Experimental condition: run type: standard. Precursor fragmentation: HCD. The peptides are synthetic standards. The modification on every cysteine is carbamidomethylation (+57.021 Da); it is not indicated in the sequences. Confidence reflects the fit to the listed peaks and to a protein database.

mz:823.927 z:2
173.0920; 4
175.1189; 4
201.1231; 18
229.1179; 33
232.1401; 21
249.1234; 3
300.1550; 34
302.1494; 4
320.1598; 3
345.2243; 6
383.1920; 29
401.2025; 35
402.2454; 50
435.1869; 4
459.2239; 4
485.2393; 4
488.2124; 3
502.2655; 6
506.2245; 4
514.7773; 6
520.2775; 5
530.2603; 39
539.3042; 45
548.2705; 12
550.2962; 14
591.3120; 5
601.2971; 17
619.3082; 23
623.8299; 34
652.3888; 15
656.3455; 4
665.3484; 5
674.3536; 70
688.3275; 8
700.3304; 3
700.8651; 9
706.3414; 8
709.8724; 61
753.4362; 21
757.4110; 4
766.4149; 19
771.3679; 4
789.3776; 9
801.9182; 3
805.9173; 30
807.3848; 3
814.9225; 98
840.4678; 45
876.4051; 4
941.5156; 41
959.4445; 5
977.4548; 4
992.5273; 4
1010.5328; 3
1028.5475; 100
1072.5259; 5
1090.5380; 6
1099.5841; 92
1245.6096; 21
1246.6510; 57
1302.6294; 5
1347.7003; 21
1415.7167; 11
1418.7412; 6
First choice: DLATFASTSTLHGLGR (99%)
Modifications: none; Chemical formula: C71H115N21O24; Theoretical neutral mass: 1645.8424 Da; Intensity explained: 93%; Bond coverage: 15 of 15
Labelled peaks: 173.09 = int AT | 175.12 = y1+ | 201.12 = a2+ | 229.12 = b2+ | 232.14 = y2+ | 249.12 = int TF | 300.16 = b3+ | 302.15 = int ATF-H2O | 320.16 = int ATF | 345.22 = y3+ | 383.19 = b4-H2O+ | 401.20 = b4+ | 402.25 = y4+ | 514.78 = y10++ | 520.28 = a5+ | 530.26 = b5-H2O+ | 539.30 = y5+ | 548.27 = b5+ | 550.30 = y11++ | 591.31 = a6+ | 601.30 = b6-H2O+ | 619.31 = b6+ | 623.83 = y12++ | 652.39 = y6+ | 665.35 = y13-H2O++ | 674.35 = y13++ | 688.33 = b7-H2O+ | 700.87 = y14-H2O++ | 706.34 = b7+ | 709.87 = y14++ | 753.44 = y7+ | 757.41 = y15-H2O++ | 766.41 = y15++ | 789.38 = b8-H2O+ | 807.38 = b8+ | 814.92 = precursor-H2O++ | 840.47 = y8+ | 876.41 = b9-H2O+ | 941.52 = y9+ | 977.45 = b10-H2O+ | 1010.53 = y10-H2O+ | 1028.55 = y10+ | 1090.54 = b11-H2O+ | 1099.58 = y11+ | 1245.61 = b12+ | 1246.65 = y12+ | 1302.63 = b13+ | 1347.70 = y13+ | 1415.72 = b14+ | 1418.74 = y14+